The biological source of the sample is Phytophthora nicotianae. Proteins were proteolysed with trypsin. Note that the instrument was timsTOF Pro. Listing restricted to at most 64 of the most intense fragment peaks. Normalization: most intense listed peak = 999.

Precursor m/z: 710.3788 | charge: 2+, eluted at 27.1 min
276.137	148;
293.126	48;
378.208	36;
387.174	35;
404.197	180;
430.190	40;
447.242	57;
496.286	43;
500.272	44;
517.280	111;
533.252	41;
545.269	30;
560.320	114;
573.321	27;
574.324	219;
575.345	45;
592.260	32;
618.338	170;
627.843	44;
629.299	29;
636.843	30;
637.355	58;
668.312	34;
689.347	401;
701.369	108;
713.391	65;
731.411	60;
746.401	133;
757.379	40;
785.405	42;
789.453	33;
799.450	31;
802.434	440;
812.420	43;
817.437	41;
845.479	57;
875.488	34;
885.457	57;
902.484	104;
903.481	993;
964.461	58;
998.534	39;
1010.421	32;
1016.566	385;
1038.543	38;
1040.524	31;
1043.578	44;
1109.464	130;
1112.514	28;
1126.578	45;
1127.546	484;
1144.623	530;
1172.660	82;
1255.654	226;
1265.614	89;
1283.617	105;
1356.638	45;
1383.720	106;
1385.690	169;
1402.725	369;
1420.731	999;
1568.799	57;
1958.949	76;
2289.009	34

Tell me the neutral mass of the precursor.
1418.743 Da, where the mass equals 2 times (m/z − 1.00728).

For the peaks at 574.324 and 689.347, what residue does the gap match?
The step is 115.023; aspartate (D) has residue mass 115.027 and matches it.

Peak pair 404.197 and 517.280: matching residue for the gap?
Observed difference: 113.083. Matching residue: leucine or isoleucine (L/I). Residue mass: 113.084.

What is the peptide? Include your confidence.
FQQLTLDGQEIK (confidence 99%)

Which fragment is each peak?
276.137 is b2, 387.174 is b3-NH3, 404.197 is b3, 500.272 is y4-NH3, 517.280 is b4, 574.324 is y5, 627.843 is y11-H2O 2+, 636.843 is y11 2+, 689.347 is y6, 701.369 is p-H2O 2+, 713.391 is b6-H2O, 731.411 is b6, 785.405 is y7-NH3, 802.434 is y7, 885.457 is b8-H2O, 903.481 is y8, 1016.566 is y9, 1144.623 is y10, 1255.654 is b11-H2O

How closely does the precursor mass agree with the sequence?
The theoretical m/z is 710.3775, which gives an error of +1.8 ppm.

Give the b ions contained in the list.
b2, b3, b4 and b6.

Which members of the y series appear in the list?
y5, y6, y7, y8, y9, y10 and y11.